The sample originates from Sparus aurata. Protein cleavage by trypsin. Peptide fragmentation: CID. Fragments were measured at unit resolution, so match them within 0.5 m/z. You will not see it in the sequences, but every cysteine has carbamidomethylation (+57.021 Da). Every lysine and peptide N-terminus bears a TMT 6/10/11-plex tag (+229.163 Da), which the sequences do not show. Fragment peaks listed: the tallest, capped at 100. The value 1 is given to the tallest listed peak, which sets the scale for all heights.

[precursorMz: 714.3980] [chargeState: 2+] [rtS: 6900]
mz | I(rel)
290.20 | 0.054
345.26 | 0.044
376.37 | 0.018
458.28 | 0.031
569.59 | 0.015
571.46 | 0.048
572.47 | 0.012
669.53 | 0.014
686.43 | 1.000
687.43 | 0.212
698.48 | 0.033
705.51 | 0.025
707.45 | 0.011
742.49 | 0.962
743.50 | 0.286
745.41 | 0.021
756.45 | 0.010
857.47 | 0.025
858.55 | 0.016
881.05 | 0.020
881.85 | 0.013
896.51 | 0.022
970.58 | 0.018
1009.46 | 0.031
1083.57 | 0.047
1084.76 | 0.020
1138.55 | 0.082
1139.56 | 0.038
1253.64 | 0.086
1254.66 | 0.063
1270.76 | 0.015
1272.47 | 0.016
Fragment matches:
ion	m/z
y(2)+ +DR	290.20
y(6)+	742.49
y(7)+ +D	857.47
y(9)+ +LL	1083.57
b(1)+ +D	345.26
b(2)+ +L	458.28
b(3)+ +L	571.46
b(4)+ +D	686.43
b(6)+ +PI	896.51
b(8)+ +IE	1138.55
b(9)+ +D	1253.64
parent-H2O++	705.51
b(3)+ iso1	572.47
b(4)+ iso1	687.43
y(6)+ iso1	743.50
y(7)+ iso1	858.55
y(9)+ iso1	1084.76
b(8)+ iso1	1139.56
b(9)+ iso1	1254.66
What it could be:
- DLLDPIIEDR 99%
PTMs: only the fixed ones
Precursor error: -3.9 ppm
Explained intensity: 93%
Bond coverage: 7 of 9
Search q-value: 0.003
Species: Sparus aurata
Order taken from the database: P5-I6, I7-E8